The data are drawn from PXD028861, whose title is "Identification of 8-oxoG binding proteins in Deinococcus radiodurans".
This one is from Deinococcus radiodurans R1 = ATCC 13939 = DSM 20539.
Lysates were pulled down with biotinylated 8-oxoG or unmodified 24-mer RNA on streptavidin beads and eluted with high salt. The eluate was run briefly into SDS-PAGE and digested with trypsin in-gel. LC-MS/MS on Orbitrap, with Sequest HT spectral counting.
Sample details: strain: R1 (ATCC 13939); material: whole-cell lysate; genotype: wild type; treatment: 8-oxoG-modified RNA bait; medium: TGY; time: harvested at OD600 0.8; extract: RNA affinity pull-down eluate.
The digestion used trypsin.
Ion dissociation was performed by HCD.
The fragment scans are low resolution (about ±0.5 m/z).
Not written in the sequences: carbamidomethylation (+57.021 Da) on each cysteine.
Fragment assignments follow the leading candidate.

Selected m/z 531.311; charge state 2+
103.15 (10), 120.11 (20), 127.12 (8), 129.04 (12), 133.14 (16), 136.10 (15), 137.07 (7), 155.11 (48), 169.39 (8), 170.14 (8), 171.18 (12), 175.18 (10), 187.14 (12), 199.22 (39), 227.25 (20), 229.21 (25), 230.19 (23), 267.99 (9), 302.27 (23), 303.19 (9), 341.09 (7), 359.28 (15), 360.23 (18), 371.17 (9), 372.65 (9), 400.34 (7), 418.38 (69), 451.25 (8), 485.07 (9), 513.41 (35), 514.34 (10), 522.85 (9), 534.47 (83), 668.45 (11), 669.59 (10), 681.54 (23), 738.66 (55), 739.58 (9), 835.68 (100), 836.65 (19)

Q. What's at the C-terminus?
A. Arginine (R)

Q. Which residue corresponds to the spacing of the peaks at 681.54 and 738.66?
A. That is a gap of 57.12, so it matches glycine (G) (residue mass 57.02).

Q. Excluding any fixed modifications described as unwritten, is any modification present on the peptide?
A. Modifications to report: none.

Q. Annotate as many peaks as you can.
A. 175.18 [y1], 534.47 [y4], 267.99 [y4^2], 681.54 [y5], 341.09 [y5^2], 738.66 [y6], 835.68 [y7], 418.38 [y7^2], 227.25 [b2], 199.22 [a2], 120.11 [Imm-F], 136.10 [Imm-Y], 739.58 [y6 iso1], 836.65 [y7 iso1]

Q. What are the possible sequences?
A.
#1 LLPGFPVYR [0.99]

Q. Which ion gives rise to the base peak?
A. Ion: y7. m/z: 835.68. Corresponds to the last 7 residues (PGFPVYR), charge 1+.

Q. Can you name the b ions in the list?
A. b2.